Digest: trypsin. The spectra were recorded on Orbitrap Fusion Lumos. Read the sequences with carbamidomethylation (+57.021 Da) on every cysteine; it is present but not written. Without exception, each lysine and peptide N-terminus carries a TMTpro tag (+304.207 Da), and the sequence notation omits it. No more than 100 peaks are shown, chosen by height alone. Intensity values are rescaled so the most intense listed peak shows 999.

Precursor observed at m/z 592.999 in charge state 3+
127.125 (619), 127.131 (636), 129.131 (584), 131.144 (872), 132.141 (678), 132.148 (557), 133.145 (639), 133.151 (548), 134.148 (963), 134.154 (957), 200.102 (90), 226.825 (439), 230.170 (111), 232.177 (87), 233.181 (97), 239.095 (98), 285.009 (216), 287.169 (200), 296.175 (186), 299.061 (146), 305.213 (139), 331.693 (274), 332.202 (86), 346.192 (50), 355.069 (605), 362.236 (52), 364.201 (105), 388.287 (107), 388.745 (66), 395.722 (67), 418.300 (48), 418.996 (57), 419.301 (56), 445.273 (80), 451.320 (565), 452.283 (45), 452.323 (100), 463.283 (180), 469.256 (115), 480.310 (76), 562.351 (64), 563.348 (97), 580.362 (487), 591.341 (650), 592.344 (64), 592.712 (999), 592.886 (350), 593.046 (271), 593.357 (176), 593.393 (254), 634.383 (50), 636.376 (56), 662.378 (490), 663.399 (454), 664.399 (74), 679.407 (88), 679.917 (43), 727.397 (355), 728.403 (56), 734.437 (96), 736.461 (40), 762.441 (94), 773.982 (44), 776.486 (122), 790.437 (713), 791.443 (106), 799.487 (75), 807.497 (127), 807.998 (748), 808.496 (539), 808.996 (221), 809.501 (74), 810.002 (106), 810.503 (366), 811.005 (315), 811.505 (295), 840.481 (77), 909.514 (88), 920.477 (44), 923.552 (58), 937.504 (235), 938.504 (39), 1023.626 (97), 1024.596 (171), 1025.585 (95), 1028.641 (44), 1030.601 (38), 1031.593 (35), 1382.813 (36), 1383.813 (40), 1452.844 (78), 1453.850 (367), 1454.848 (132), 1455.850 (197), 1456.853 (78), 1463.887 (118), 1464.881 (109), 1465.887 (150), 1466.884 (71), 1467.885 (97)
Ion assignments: 451.320: y1 +K, 580.362: y2 +E, 727.397: y3 +M(+15.99), 364.201: y3^2+, 840.481: y4 +I, 362.236: b1 +G, 463.283: b2 +T, 591.341: b3 +Q, 662.378: b4 +A, 790.437: b5 +Q, 937.504: b6 +F, 562.351: y2-H2O, 663.399: y3-CH4SO, 332.202: y3-CH4SO^2+, 776.486: y4-CH4SO, 923.552: y5-CH4SO, 445.273: b2-H2O, 920.477: b6-NH3, 563.348: a3, 634.383: a4, 762.441: a5, 909.514: a6, 305.213: intact tag, 127.125: tag reporter, 127.131: tag reporter, 129.131: tag reporter, 131.144: tag reporter, 132.141: tag reporter, 132.148: tag reporter, 133.145: tag reporter, 133.151: tag reporter, 134.148: tag reporter, 134.154: tag reporter, 452.323: y1 isotope, 592.344: b3 isotope, 664.399: y3-CH4SO isotope, 728.403: y3 isotope, 791.443: b5 isotope, 938.504: b6 isotope
Interpretation: GTQAQFIM(+15.99)EK - near certain
Elemental formula: C66[13C]14H131N15[15N]4O23S; Monoisotopic mass: 1775.9737 Da; Bond coverage: 9 of 9; Observed mass: 1775.975 Da; Order not fixed by the main ion series: none